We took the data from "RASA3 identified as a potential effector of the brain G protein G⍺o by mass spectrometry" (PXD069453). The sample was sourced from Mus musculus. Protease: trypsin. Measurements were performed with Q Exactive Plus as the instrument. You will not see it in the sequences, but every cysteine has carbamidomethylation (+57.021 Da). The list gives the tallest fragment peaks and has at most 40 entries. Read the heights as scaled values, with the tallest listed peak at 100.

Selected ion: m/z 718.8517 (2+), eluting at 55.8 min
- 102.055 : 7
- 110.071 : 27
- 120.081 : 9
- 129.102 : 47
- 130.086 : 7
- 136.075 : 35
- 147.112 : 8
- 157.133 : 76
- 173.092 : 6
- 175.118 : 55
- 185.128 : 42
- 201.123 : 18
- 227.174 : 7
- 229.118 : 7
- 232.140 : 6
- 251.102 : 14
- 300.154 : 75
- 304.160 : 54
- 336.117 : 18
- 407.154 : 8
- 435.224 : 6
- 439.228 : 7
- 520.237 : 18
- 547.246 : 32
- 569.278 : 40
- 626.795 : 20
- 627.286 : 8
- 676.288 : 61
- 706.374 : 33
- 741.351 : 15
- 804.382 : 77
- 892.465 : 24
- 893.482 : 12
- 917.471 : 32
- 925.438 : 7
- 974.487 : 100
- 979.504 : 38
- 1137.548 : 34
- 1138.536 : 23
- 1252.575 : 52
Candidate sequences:
- ALDYGLKENEER	firm
Modified residues: none
Elemental formula: C61H97N17O23
Theoretical neutral mass: 1435.6943 Da
Intensity explained: 73%
Bonds covered: 9 of 11
From protein: Spire type actin nucleation factor 1 (Spire1, A0A5H1ZRL1)
Protein positions: 122-133
Species: Mus musculus
Precursor neutral mass: 1435.689 Da
Order not shown by the fragments: A1-L2, N9-E10
Assignments: E immonium (102.055), Y immonium (136.075), a2 (157.133), y1 (175.118), b2 (185.128), int LD-CO (201.123), int LD (229.118), b3 (300.154), y2 (304.160), int DYG (336.117), b5 (520.237), y4 (547.246), y9++ (569.278), y10++ (626.795), y5 (676.288), y6 (804.382), y7 (917.471), y8 (974.487), y9 (1137.548), y10 (1252.575)